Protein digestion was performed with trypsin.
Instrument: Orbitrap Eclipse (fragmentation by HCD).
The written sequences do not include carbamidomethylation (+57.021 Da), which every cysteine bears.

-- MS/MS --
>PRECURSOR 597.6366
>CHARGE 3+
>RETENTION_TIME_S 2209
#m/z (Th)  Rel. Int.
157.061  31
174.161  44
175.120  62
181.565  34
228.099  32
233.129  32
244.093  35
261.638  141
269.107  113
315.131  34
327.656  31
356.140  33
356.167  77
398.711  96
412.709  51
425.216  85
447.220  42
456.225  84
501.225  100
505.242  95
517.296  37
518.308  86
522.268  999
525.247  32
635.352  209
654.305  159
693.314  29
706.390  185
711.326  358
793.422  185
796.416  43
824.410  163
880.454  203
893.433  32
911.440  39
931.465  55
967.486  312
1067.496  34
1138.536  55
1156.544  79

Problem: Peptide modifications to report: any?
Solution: Yep: acetylation on K6.

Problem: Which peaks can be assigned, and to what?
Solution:
  175.120 y1
  425.216 y3
  522.268 y4
  261.638 y4 2+
  635.352 y5
  706.390 y6
  793.422 y7
  880.454 y8
  967.486 y9
  269.107 b2
  356.140 b3
  654.305 b6
  327.656 b6 2+
  711.326 b7
  356.167 b7 2+
  824.410 b8
  412.709 b8 2+
  911.440 b9
  456.225 b9 2+
  1156.544 b12
  505.242 y4-NH3
  693.314 b7-H2O
  893.433 b9-H2O
  447.220 b9-H2O 2+
  1067.496 b11-H2O
  1138.536 b12-H2O
  796.416 a8

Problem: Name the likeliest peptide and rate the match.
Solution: MHSAGK[Acetyl]GISSSAIPYSR
How sure: 98%